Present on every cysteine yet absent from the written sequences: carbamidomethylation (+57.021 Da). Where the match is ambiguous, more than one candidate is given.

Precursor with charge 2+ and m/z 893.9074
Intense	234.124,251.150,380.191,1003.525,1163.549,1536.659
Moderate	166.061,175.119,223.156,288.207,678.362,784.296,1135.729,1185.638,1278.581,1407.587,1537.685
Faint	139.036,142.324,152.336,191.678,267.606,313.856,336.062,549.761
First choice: LHEEDCPIDENFIR, confident, 99%
Modifications: only the fixed ones | Chemical formula: C76H115N21O27S | Monoisotopic mass: 1785.7992 Da | Bond coverage: 8 of 13 | Protein match: Replicative DNA helicase DnaB (dnaB, O25916) | Taxon: Helicobacter pylori | Precursor neutral mass: 1785.800 Da | Stretches of unproven order: L1-H2, P7-D9, E10-F12
Peak assignments: 175.119 [y1]; 223.156 [a2]; 251.150 [b2]; 288.207 [y2]; 380.191 [b3]; 678.362 [y5]; 784.296 [b6]; 1003.525 [y8]; 1163.549 [y9]; 1278.581 [y10]; 1536.659 [y12]

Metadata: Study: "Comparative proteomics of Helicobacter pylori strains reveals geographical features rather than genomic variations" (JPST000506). Proteolytic enzyme: trypsin.